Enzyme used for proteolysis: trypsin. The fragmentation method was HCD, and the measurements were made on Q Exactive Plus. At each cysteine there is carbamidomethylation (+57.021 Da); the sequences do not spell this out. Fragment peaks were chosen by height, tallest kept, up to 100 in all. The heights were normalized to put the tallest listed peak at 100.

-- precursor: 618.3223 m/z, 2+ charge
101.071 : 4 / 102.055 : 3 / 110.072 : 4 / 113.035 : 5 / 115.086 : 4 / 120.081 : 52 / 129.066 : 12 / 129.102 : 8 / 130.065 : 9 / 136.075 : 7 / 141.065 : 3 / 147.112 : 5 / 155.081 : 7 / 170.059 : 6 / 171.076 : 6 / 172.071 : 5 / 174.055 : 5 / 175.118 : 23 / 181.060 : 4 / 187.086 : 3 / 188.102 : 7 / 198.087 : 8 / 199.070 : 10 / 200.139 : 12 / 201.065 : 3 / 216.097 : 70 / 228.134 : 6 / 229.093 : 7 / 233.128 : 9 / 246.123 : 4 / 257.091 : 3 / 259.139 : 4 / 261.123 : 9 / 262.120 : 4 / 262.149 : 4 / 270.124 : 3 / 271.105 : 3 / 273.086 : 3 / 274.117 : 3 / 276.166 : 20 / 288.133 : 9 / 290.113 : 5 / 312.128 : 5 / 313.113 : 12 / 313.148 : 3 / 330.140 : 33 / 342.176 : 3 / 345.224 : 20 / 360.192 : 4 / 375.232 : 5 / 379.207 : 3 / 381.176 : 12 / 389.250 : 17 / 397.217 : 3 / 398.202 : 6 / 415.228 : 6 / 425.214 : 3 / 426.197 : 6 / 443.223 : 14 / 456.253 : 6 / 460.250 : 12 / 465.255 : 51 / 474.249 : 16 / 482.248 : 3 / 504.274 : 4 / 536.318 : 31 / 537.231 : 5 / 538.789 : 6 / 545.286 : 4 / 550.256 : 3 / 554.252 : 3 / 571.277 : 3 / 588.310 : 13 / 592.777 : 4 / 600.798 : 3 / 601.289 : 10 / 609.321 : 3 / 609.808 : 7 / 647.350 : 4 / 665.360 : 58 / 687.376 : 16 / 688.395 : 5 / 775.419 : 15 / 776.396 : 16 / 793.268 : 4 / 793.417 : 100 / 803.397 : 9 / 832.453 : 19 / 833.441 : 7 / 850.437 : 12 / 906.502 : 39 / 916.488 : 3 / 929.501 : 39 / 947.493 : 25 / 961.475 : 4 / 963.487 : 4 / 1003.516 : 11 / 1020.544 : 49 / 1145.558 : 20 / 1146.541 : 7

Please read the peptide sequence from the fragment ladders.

A neutral mass of 1234.630 Da follows from the precursor at m/z 618.3223 with charge 2+.

From the C-terminus, the y series, with water plus one proton (19.018) as its origin:
y1 175.118: +156.100 = R
y2 276.166: +101.048 = T
y3 389.250: +113.084 = L/I
y4 536.318: +147.068 = F
y5 665.360: +129.042 = E
y6 793.417: +128.057 = Q
y7 906.502: +113.085 = L/I
y8 1020.544: +114.042 = N
Remaining mass between the last y ion and MH+: 215.09 = a gap that fits N + T, or Q + S (order open)

Reading from the N-terminal end, the b series starts at a proton (1.007):
b2 216.097: +215.090 = a gap that fits N + T, or Q + S (order open)
b3 330.140: +114.043 = N
b4 443.223: +113.083 = L/I
b5 571.277: +128.054 = Q

What the steps support is [215.090 Da]NLQEFLTR; they leave the rest open. L stands for leucine or isoleucine, which have the same mass.

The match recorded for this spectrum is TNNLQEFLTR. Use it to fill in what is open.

TN accounts for the 215.090 gap (calc. 215.091).
The peptide's calculated mass is 1234.631 Da.

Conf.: 99%
Peak annotations:
ion	m/z
y6	793.42
b2	216.10
y5	665.36
F immonium	120.08
y8	1020.54
y7	906.50
b3	330.14
y4	536.32
y1	175.12
y2	276.17
y3	389.25
y6-NH3	776.40
b4	443.22
int(NL-CO)	200.14
b3-NH3	313.11
y8-NH3	1003.52
b2-NH3	199.07
b2-H2O	198.09
p-NH3++	609.81
a2	188.10
int(NN)	229.09
a4	415.23
b4-NH3	426.20
int(NL)	228.13
b3-H2O	312.13
y5-H2O	647.35
Q immonium	101.07
y2-NH3	259.14
E immonium	102.06
b5-NH3	554.25
int(NNL)	342.18
b4-H2O	425.21
b5	571.28
p-H2O++	609.32
y6++	397.22